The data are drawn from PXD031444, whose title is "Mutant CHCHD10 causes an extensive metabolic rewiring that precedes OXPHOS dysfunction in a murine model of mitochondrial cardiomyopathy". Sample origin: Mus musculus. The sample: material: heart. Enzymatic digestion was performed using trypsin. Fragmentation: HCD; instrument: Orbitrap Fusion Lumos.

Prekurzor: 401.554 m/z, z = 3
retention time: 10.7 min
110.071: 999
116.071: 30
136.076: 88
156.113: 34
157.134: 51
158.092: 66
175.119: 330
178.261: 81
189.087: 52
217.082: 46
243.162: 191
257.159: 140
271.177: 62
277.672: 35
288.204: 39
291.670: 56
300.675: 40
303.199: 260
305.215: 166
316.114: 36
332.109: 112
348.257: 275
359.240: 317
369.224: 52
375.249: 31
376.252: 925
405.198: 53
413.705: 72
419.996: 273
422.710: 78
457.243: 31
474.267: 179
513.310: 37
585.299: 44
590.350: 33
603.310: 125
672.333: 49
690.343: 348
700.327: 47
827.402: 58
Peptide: [TMTpro]-AHSEDAIR [very high, 99%]
Mods: a TMTpro tag on the N-terminus
Matched intensity: 80%
Bonds covered: 7 of 7
Organism: Mus musculus
Fragment matches: 110.07: immonium H | 376.25: b1 | 690.34: y6 | 175.12: y1 | 359.24: y3 | 348.26: a1 | 474.27: y4 | 305.22: cleaved tag | 257.16: b2++ | 603.31: y5 | 332.11: int. SED | 422.71: b5++ | 413.71: b5-H2O++ | 158.09: y1-NH3 | 271.18: y2-NH3 | 827.40: y7 | 291.67: b3-H2O++ | 405.20: y7-H2O++ | 189.09: int. SE-CO | 672.33: y6-H2O | 217.08: int. SE | 585.30: y5-H2O | 300.68: b3++ | 288.20: y2 | 513.31: b2 | 316.11: int. EDA | 457.24: y4-NH3